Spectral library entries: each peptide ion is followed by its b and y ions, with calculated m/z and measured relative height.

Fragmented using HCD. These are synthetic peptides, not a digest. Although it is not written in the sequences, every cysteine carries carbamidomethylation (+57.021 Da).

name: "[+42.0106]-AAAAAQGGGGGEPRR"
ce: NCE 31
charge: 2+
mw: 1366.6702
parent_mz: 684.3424
Mz: [175.119, 185.092, 256.129, 327.166, 398.203, 421.715, 428.273, 521.263, 556.781, 583.283, 592.300, 627.819, 842.423, 970.481, 1041.518, 1112.556]
intensity: [340, 370, 830, 1000, 440, 80, 570, 140, 230, 230, 170, 140, 330, 110, 120, 100]
ion: ["y1", "b2", "b3", "b4", "b5", "y9++", "y3", "y11++", "y12++", "b7", "y13++", "y14++", "y9", "y10", "y11", "y12"]

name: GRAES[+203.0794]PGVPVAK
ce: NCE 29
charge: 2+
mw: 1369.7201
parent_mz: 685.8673
Mz: [147.113, 218.150, 317.218, 414.210, 414.271, 957.464, 1153.585, 1224.622]
intensity: [230, 580, 30, 100, 980, 1000, 350, 290]
ion: ["y1", "y2", "y3", "b4", "y4", "b8", "b10", "b11"]

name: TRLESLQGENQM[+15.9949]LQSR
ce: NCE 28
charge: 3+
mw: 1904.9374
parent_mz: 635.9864
Mz: [175.119, 258.156, 262.151, 294.161, 325.668, 350.703, 371.240, 389.697, 390.210, 414.732, 443.243, 446.719, 500.283, 503.294, 507.764, 539.751, 564.786, 587.315, 603.780, 628.815, 650.329, 660.322, 700.399, 702.333, 758.875, 778.388, 828.457, 885.479, 892.431, 1014.521, 1021.473, 1078.495, 1128.564, 1206.553, 1256.623]
intensity: [149, 46, 563, 46, 23, 115, 46, 138, 494, 138, 149, 218, 264, 598, 57, 57, 92, 517, 92, 299, 575, 23, 1000, 161, 23, 368, 954, 345, 483, 494, 69, 437, 115, 23, 46]
ion: ["y1", "b2", "y2", "b5++", "y5++", "b6++", "b3", "y6++", "y3", "b7++", "b8++", "y7++", "b4", "y4", "b9++", "y9++", "b10++", "b5", "y10++", "b11++", "y5", "y11++", "b6", "b12++", "b13++", "y6", "b7", "b8", "y7", "b9", "y8", "y9", "b10", "y10", "b11"]

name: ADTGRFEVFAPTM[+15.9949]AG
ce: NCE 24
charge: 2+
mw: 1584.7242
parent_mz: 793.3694
Mz: [294.112, 395.159, 492.212, 501.242, 512.248, 547.767, 563.249, 596.293, 646.817, 648.310, 710.318, 720.335, 755.853, 777.353, 809.386, 876.421, 1023.489, 1094.526, 1292.627]
intensity: [130, 30, 930, 20, 20, 40, 260, 20, 50, 10, 70, 90, 90, 70, 10, 160, 300, 1000, 60]
ion: ["y3", "y4", "y5", "b5", "b9++", "b10++", "y6", "b11++", "b12++", "b6", "y7", "b13++", "b14++", "b7", "y8", "b8", "b9", "b10", "b12"]

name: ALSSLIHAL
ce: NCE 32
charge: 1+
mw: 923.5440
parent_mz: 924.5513
Mz: [185.128, 340.198, 359.193, 453.282, 472.277, 585.361, 722.420, 793.457]
intensity: [90, 1000, 230, 120, 440, 140, 420, 260]
ion: ["b2", "y3", "b4", "y4", "b5", "b6", "b7", "b8"]

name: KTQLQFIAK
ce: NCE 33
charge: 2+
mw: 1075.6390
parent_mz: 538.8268
Mz: [147.113, 218.150, 230.150, 300.179, 331.234, 358.208, 360.226, 373.713, 471.293, 478.302, 599.351, 606.361, 719.445, 746.420, 847.504, 859.504, 930.541, 948.551]
intensity: [1000, 782, 91, 55, 127, 36, 18, 36, 55, 182, 182, 109, 218, 437, 218, 218, 255, 473]
ion: ["y1", "y2", "b2", "b5++", "y3", "b3", "y6++", "b6++", "b4", "y4", "b5", "y5", "y6", "b6", "y7", "b7", "b8", "y8"]

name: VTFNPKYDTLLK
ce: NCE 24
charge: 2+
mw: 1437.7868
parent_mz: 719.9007
Mz: [147.113, 201.123, 260.197, 462.235, 474.329, 546.308, 619.843, 670.366, 752.419, 977.567, 1066.520, 1179.604, 1238.678, 1292.688]
intensity: [290, 280, 260, 250, 450, 750, 1000, 570, 200, 940, 190, 420, 290, 240]
ion: ["y1", "b2", "y2", "b4", "y4", "y9++", "y10++", "y11++", "y6", "y8", "b9", "b10", "y10", "b11"]

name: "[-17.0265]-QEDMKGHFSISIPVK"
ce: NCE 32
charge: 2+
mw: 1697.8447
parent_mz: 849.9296
Mz: [147.113, 241.082, 246.181, 343.234, 356.109, 456.318, 522.216, 543.350, 606.859, 622.274, 672.266, 672.379, 678.816, 743.466, 794.414, 809.325, 890.535, 956.393, 1043.425, 1084.615, 1156.509, 1243.541, 1356.625]
intensity: [400, 30, 120, 1000, 100, 50, 40, 40, 30, 50, 50, 30, 30, 30, 60, 120, 60, 80, 70, 120, 50, 100, 130]
ion: ["y1", "b2", "y2", "y3", "b3", "y4", "b9++", "y5", "y11++", "b11++", "b6", "y12++", "b12++", "y7", "y14++", "b7", "y8", "b8", "b9", "y10", "b10", "b11", "b12"]

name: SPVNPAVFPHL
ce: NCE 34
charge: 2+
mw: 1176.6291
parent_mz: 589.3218
Mz: [132.102, 185.092, 269.161, 284.160, 366.214, 390.724, 398.203, 447.745, 513.282, 523.775, 545.806, 566.293, 612.350, 665.362, 683.388, 780.440, 812.430, 894.483, 993.552]
intensity: [10, 420, 390, 290, 1000, 140, 280, 20, 260, 20, 50, 30, 100, 60, 70, 550, 60, 160, 80]
ion: ["y1", "b2", "y2", "b3", "y3", "y7++", "b4", "y8++", "y4", "b10++", "y10++", "b6", "y5", "b7", "y6", "y7", "b8", "y8", "y9"]

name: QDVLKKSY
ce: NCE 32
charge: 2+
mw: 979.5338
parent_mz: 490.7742
Mz: [182.081, 244.093, 269.113, 343.161, 369.231, 397.208, 400.237, 525.303, 638.387, 737.456, 852.483]
intensity: [1000, 457, 565, 261, 152, 609, 239, 652, 413, 261, 109]
ion: ["y1", "b2", "y2", "b3", "y6++", "y3", "b7++", "y4", "y5", "y6", "y7"]

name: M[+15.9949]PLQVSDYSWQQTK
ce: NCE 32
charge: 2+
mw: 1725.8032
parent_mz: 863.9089
Mz: [147.113, 245.095, 248.160, 358.180, 376.219, 486.238, 504.278, 585.307, 690.357, 777.389, 940.452, 1037.461, 1055.479, 1142.511, 1223.540, 1241.580, 1369.638, 1482.722]
intensity: [200, 430, 190, 430, 190, 260, 290, 80, 230, 280, 340, 50, 220, 1000, 50, 650, 390, 110]
ion: ["y1", "b2", "y2", "b3", "y3", "b4", "y4", "b5", "y5", "y6", "y7", "b9", "y8", "y9", "b10", "y10", "y11", "y12"]

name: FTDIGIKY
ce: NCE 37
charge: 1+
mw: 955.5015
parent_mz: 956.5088
Mz: [182.081, 249.123, 310.176, 364.150, 477.234, 480.282, 534.256, 593.366]
intensity: [30, 410, 1000, 1000, 30, 100, 280, 80]
ion: ["y1", "b2", "y2", "b3", "b4", "y4", "b5", "y5"]

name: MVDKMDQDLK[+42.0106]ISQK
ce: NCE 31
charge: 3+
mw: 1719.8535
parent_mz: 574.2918
Mz: [147.113, 231.116, 238.147, 275.171, 323.200, 346.143, 362.203, 379.742, 424.686, 474.238, 475.287, 482.199, 605.279, 645.393, 688.366, 720.305, 745.880, 758.477, 795.414, 848.364, 873.504, 963.391, 1001.563, 1076.475, 1116.589, 1246.581, 1247.630]
intensity: [240, 270, 10, 120, 60, 40, 830, 80, 10, 100, 740, 80, 80, 910, 220, 120, 1000, 320, 630, 60, 330, 450, 150, 130, 240, 20, 240]
ion: ["y1", "b2", "y4++", "y2", "y5++", "b3", "y3", "y6++", "b7++", "b4", "y4", "b8++", "b5", "y5", "y11++", "b6", "y12++", "y6", "y13++", "b7", "y7", "b8", "y8", "b9", "y9", "b10", "y10"]